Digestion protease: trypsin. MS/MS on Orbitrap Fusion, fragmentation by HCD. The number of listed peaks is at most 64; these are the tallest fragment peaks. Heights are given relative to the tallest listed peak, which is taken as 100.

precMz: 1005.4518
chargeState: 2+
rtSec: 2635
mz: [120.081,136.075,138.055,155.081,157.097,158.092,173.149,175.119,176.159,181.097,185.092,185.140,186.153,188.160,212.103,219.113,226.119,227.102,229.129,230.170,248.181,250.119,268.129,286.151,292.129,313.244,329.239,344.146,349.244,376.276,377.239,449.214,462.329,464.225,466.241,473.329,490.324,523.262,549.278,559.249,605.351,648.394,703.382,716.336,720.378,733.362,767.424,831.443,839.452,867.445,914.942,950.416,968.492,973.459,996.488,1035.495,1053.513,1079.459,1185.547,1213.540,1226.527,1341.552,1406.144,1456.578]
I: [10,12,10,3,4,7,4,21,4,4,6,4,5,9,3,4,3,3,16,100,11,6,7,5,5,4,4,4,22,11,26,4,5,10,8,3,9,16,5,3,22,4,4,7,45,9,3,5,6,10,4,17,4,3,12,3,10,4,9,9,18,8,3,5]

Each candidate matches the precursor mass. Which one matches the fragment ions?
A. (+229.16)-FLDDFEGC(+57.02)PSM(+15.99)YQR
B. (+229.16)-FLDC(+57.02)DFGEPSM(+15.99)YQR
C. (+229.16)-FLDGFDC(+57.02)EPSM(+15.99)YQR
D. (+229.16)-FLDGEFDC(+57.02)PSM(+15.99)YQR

A fits best. Matched b and y ions: 10 for A, 6 for B, 6 for C and 7 for D.

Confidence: almost certain, 99%
Ions assigned:
| m/z | ion |
|---|---|
| 230.170 | whole tag |
| 720.378 | b4 |
| 377.239 | b1 |
| 605.351 | b3 |
| 349.244 | a1 |
| 175.119 | y1 |
| 1226.527 | y10-CH4SO |
| 950.416 | y8-CH4SO |
| 996.488 | b6 |
| 136.075 | imm(Y) |
| 867.445 | b5 |
| 120.081 | imm(F) |
| 1053.513 | b7 |
| 1213.540 | b8 |
| 733.362 | y6-CH4SO |
| 490.324 | b2 |
| 1185.547 | a8 |
| 466.241 | y3 |
| 1341.552 | y11-CH4SO |
| 158.092 | y1-NH3 |
| 839.452 | a5 |
| 286.151 | y2-NH3 |
| 1456.578 | y12-CH4SO |
| 462.329 | a2 |
| 549.278 | y4-CH4SO |
| 449.214 | y3-NH3 |
| 344.146 | internal LDD |
| 968.492 | a6 |
| 1079.459 | y9-CH4SO |
| 1035.495 | b7-H2O |
| 973.459 | precursor-CH4SO++ |